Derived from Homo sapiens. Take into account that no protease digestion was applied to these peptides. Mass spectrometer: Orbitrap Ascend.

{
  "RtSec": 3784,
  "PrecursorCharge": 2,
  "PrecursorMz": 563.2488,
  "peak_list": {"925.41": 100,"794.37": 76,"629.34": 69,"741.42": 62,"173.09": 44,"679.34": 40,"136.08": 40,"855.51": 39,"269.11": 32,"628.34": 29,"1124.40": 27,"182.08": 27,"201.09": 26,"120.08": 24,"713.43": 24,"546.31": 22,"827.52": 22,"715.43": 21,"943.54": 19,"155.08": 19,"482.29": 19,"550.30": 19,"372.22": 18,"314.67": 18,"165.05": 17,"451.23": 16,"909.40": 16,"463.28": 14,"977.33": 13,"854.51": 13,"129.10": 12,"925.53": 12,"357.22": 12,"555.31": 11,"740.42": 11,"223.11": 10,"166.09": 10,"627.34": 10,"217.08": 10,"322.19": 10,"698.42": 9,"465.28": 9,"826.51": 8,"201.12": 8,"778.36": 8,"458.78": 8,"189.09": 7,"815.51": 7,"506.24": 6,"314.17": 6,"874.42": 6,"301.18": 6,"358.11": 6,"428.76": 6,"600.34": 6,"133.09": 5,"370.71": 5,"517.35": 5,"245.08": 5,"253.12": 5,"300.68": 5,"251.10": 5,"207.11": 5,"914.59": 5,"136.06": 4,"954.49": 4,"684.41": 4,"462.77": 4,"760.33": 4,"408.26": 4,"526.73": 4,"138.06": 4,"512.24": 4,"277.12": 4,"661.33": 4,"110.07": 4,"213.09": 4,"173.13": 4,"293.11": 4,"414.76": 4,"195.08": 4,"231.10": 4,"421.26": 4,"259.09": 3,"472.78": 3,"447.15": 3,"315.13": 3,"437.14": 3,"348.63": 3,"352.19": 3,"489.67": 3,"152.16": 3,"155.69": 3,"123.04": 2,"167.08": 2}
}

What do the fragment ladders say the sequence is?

The precursor at m/z 563.2488, charge 2+, has a neutral mass of 1124.483 Da.

y series, read from the C-terminus, beginning at water plus a proton (19.018):
y1 166.09: +147.07 = F
y2 322.19: +156.10 = R
y3 451.23: +129.04 = E
y4 550.30: +99.07 = V
y5 679.34: +129.04 = E
y6 794.37: +115.03 = D
y7 925.41: +131.04 = M
Whole peptide (MH+) minus the last y ion: 200.08 = tentatively A + E, or C + P, order unknown

b series from the N-terminal end, starting value H+ (1.007):
b2 201.09: +200.08 = tentatively A + E, order unknown
b4 447.15: +246.06 = tentatively D + M, order unknown

Together the steps give [200.08]MDEVERF, with each open stretch written as its mass.

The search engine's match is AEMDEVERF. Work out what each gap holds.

200.08 Da is AE, whose residues add up to 200.080.
Its calculated mass is 1124.481 Da, and the precursor gives 1124.483.

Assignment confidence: 0.99
Ions assigned: 120.08 (F immonium) | 166.09 (y1) | 173.09 (a2) | 201.09 (b2) | 322.19 (y2) | 447.15 (b4) | 451.23 (y3) | 550.30 (y4) | 661.33 (y5-H2O) | 679.34 (y5) | 794.37 (y6) | 925.41 (y7)